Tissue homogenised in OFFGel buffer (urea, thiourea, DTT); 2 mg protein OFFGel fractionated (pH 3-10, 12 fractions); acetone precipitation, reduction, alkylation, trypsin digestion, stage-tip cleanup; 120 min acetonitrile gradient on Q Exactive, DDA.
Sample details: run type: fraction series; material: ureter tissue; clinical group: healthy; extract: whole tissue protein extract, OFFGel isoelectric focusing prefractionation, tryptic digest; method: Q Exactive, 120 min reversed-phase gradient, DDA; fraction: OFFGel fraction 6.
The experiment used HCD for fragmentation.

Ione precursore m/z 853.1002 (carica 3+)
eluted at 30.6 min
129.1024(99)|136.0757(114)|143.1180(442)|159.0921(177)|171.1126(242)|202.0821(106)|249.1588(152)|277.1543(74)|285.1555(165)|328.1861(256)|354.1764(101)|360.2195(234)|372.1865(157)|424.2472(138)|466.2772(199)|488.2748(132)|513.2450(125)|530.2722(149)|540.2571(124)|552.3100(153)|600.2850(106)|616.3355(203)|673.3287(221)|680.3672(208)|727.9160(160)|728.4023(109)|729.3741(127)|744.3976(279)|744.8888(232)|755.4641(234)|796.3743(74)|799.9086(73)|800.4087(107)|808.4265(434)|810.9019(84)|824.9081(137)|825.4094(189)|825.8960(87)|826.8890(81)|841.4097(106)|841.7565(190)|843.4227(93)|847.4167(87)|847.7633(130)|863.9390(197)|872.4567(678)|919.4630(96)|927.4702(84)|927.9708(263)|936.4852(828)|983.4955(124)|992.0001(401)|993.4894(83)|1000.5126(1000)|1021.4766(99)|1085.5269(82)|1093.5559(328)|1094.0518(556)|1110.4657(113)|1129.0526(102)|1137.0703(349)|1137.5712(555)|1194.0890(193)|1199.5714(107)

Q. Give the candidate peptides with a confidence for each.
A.
* GLNSWQQQQQQQQQPRPPPRQ 0.99

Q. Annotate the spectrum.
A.
y7 2+	424.2472
y8 2+ +Q	488.2748
y9 2+ +Q	552.3100
y10 2+ +Q	616.3355
y11 2+ +Q	680.3672
y12 2+ +Q	744.3976
y13 2+ +Q	808.4265
y14 2+ +Q	872.4567
y15 2+ +Q	936.4852
y16 2+ +Q	1000.5126
y17 2+ +W	1093.5559
y18 2+ +S	1137.0703
y19 2+ +N	1194.0890
b2 +GL	171.1126
b3 +N	285.1555
b4 +S	372.1865
y13-NH3 2+	799.9086
y14-NH3 2+	863.9390
y15-NH3 2+	927.9708
y16-NH3 2+	992.0001
b4-H2O	354.1764
b5-H2O	540.2571
b7-H2O	796.3743
a2	143.1180
p-NH3 3+	847.4167
int. NS	202.0821
int. QQQQ	513.2450
imm. W	159.0921
y13-NH3 2+ M+1	800.4087
y17 2+ M+1	1094.0518
y18 2+ M+1	1137.5712

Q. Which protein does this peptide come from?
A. Tensin-1 (TNS1, Q9HBL0), residues 771 to 791.

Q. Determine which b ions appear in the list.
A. b2, b3 and b4.

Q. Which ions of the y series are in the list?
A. y7, y8, y9, y10, y11, y12, y13, y14, y15, y16, y17, y18 and y19.

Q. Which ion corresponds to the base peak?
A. m/z 1000.5126 is y16 2+: the last 16 residues (QQQQQQQQQPRPPPRQ), charge 2+.